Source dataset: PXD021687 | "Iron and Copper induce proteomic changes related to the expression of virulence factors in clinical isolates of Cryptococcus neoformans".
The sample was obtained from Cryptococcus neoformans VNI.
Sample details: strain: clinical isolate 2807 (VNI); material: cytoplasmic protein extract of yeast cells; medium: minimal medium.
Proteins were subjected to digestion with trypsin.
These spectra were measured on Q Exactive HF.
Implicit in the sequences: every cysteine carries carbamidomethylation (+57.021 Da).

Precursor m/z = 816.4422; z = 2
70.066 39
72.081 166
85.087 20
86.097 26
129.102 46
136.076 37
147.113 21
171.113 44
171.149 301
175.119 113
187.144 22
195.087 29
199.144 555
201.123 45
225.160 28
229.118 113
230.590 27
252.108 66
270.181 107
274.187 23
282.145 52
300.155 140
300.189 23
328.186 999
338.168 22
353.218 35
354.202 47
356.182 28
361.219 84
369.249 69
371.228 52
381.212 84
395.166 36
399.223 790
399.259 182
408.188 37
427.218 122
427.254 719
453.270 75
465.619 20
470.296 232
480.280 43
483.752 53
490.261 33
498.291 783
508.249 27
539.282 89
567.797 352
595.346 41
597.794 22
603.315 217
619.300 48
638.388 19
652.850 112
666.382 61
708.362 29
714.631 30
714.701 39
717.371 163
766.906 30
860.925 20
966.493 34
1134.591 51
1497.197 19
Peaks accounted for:
175.119  y1 +R
274.187  y2 +V
361.219  y3 +S
490.261  y4 +E
619.300  y5 +E
966.493  y8 +PHL
483.752  y8(2+)
1134.591  y10 +PA
567.797  y10(2+)
603.315  y11(2+) +A
652.850  y12(2+) +V
717.371  y13(2+) +E
766.906  y14(2+) +V
199.144  b2 +VV
328.186  b3 +E
427.254  b4 +V
498.291  b5 +A
595.346  b6 +P
666.382  b7 +A
708.362  y13-H2O(2+)
480.280  b5-H2O
171.149  a2
300.189  a3
399.259  a4
470.296  a5
638.388  a7
171.113  internal VA
201.123  internal VE-CO
229.118  internal VE
282.145  internal EVA-H2O
300.155  internal EVA
399.223  internal VEVA
70.066  imm P
72.081  imm V
86.097  imm L/I
Peptide: VVEVAPAPHLEESVR
Probability: 0.99
PTMs: none
Chemical formula: C72H118N20O23
Calculated monoisotopic mass: 1630.8679 Da
Precursor mass error: +1.2 ppm
Explained intensity: 84%
Backbone bonds with an ion: 12 of 14
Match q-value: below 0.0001
Protein: Pyruvate carboxylase (CNAG_05907, J9VP17)
Protein positions: 291-305